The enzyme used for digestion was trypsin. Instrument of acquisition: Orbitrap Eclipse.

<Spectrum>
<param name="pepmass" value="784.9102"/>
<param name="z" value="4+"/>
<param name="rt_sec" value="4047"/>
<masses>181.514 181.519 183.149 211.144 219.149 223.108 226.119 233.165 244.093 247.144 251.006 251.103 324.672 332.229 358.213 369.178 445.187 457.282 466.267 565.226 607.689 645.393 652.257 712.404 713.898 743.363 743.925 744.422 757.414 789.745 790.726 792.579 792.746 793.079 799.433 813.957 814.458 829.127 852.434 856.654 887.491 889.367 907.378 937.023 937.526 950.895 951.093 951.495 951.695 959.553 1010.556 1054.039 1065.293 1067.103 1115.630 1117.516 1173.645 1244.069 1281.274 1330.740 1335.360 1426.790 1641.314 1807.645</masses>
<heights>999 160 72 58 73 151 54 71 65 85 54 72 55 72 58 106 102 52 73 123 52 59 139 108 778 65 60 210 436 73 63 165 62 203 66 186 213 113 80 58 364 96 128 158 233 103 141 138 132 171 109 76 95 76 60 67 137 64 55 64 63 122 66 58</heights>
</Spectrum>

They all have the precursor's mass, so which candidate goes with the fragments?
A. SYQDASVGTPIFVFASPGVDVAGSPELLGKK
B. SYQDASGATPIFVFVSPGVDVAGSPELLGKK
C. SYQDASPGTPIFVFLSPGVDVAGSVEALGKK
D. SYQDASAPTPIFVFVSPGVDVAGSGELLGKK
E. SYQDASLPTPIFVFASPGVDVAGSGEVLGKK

C fits best.

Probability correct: 99%
Fragment annotation:
y15(2+)	713.90
y16(2+)	757.41
y18(2+)	887.49
y19(2+) M+1	937.53
y17(2+) M+1	814.46
y17(2+)	813.96
y10	959.55
y19(2+)	937.02
a2	223.11
b6	652.26
y12	1173.65
b9	907.38
b5	565.23
y15	1426.79
y25(3+)	829.13
y20(2+)	1010.56
internal PGVD	369.18
b9-H2O	889.37
internal FV	247.14
y21(2+)	1067.10
internal PGTPI	466.27
internal FV-CO	219.15
b2	251.10
internal PI-CO	183.15
y3	332.23
b11	1117.52
internal QD	244.09
y22(2+)	1115.63
y6	645.39
internal PI	211.14
internal PIF	358.21
internal PIFV	457.28